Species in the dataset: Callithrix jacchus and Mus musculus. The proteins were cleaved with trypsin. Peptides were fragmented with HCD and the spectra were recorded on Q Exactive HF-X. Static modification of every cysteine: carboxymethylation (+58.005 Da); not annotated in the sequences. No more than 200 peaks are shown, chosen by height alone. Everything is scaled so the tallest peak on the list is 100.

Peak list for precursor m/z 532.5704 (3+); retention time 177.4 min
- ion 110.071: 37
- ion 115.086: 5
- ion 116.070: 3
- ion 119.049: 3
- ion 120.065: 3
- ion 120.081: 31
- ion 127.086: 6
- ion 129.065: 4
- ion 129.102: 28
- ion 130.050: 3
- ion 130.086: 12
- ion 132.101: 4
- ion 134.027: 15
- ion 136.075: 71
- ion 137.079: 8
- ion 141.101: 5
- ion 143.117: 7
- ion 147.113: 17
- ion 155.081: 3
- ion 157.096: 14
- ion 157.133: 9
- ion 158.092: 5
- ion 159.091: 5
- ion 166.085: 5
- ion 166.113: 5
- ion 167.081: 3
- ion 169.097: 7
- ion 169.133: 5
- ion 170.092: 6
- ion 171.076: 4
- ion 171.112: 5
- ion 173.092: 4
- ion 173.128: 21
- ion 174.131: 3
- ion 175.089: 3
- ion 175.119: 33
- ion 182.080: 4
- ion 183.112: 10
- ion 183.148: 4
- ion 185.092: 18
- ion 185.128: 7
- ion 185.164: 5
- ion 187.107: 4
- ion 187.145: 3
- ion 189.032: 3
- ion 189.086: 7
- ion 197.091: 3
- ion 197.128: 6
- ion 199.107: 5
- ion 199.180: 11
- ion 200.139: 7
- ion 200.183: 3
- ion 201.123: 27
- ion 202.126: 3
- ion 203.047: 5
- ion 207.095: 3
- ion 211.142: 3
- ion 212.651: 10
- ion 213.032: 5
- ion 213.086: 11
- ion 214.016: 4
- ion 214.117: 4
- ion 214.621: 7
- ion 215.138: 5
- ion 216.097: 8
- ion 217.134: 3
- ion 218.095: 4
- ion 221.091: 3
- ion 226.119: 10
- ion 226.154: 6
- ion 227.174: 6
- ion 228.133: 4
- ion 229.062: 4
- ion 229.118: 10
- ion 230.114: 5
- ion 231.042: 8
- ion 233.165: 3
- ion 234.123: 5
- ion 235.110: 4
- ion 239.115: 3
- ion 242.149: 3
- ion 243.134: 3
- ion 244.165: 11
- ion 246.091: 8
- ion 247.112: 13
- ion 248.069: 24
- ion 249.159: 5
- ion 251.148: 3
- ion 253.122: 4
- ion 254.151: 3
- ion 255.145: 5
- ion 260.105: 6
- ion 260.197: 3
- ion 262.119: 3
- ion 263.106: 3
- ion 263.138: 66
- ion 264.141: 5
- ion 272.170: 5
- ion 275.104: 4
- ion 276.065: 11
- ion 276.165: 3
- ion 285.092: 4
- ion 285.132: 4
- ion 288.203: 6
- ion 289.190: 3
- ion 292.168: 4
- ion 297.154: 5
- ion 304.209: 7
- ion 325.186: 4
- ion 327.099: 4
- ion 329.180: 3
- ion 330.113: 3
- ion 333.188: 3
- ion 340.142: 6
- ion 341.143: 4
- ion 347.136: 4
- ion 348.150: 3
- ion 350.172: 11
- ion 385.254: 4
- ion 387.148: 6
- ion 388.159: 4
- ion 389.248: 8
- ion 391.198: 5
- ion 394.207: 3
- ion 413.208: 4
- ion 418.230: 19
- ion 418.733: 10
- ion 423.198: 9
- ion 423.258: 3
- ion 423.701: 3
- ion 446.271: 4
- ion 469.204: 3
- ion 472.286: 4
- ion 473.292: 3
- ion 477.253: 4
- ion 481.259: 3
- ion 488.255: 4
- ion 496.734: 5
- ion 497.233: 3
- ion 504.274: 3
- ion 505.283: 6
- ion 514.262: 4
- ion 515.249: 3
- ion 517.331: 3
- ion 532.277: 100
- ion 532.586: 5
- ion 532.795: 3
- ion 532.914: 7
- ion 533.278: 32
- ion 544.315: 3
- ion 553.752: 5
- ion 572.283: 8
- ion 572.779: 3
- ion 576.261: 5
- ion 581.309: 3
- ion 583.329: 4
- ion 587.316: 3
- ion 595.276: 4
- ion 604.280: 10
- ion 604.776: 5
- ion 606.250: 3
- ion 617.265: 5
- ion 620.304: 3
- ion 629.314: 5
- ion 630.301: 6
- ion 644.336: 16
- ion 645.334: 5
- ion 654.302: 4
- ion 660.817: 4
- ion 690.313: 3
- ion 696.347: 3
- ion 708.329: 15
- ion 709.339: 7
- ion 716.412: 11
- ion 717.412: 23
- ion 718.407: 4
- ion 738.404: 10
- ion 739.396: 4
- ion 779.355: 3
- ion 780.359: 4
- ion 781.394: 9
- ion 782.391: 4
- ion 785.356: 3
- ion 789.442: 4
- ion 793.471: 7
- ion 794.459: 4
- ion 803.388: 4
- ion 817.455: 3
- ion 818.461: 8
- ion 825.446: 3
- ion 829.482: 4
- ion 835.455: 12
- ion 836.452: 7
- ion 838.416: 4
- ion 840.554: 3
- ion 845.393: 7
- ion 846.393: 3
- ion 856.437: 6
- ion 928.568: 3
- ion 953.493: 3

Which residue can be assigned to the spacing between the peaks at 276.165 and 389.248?
The separation is 113.083, consistent with leucine or isoleucine (L/I) at residue mass 113.084.

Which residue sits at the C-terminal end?
R (arginine).

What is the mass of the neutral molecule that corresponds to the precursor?
Evaluating 3 × (m/z − 1.00728) gives 1594.689 Da.

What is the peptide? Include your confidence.
#1 NCLTNFHGM[+15.9949]DLTR (0.99)

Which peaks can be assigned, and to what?
Imm-H 110.071, y(1)+ 175.119, Imm-F 120.081, a(2)+ 248.069, y(6)-CH4SO+ 644.336, y(6)+ 708.329, b(2)+ 276.065, y(10)++ 604.280, y(7)++ 423.198, y(7)-CH4SO+ 781.394, y(10)-CH4SO++ 572.283, y(3)+ 389.248, y(7)+ 845.393, y(6)+ 13C 709.339, y(6)-CH4SO+ 13C 645.334, y(10)++ 13C 604.776, y(1)-NH3+ 158.092, y(7)-CH4SO++ 391.198, y(9)++ 553.752, y(8)++ 496.734, y(11)++ 660.817, y(10)-H2O++ 595.276, y(7)-CH4SO+ 13C 782.391, y(4)+ 504.274, y(6)-H2O+ 690.313, y(7)++ 13C 423.701, y(5)-CH4SO+ 587.316, y(10)-CH4SO++ 13C 572.779, y(7)+ 13C 846.393, y(2)+ 276.165, y(8)++ 13C 497.233

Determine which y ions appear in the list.
y1, y2, y3, y4, y6, y7, y8, y9, y10 and y11.